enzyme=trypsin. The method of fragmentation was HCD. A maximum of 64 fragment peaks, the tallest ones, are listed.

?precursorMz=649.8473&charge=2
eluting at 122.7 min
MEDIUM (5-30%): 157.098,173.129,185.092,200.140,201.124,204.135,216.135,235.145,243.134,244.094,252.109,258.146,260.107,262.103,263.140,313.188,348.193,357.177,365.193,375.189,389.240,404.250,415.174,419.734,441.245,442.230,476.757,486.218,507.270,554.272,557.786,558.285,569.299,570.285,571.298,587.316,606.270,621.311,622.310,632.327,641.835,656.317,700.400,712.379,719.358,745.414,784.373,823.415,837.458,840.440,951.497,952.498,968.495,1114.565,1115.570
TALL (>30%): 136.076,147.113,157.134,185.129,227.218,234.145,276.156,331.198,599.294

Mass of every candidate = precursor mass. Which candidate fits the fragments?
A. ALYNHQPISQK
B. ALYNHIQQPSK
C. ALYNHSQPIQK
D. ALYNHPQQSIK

B: ALYNHIQQPSK. Count the b and y ions that match: 9 for A, 15 for B, 9 for C and 9 for D.

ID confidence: 99%
Explained peaks: 136.076 is imm Y | 147.113 is y1 | 157.098 is internal PS-CO | 157.134 is a2 | 185.092 is internal PS | 185.129 is b2 | 216.135 is y2-H2O | 234.145 is y2 | 252.109 is internal NH | 313.188 is y3-H2O | 331.198 is y3 | 348.193 is b3 | 365.193 is internal NHI | 415.174 is internal YNH | 441.245 is y4-H2O | 442.230 is y4-NH3 | 507.270 is internal HIQQ | 557.786 is y9++ | 558.285 is y9++ M+1 | 569.299 is y5-H2O | 570.285 is y5-NH3 | 571.298 is a5 | 587.316 is y5 | 599.294 is b5 | 700.400 is y6 | 712.379 is b6 | 823.415 is b7-NH3 | 837.458 is y7 | 840.440 is b7 | 951.497 is y8 | 952.498 is y8 M+1 | 968.495 is b8 | 1114.565 is y9 | 1115.570 is y9 M+1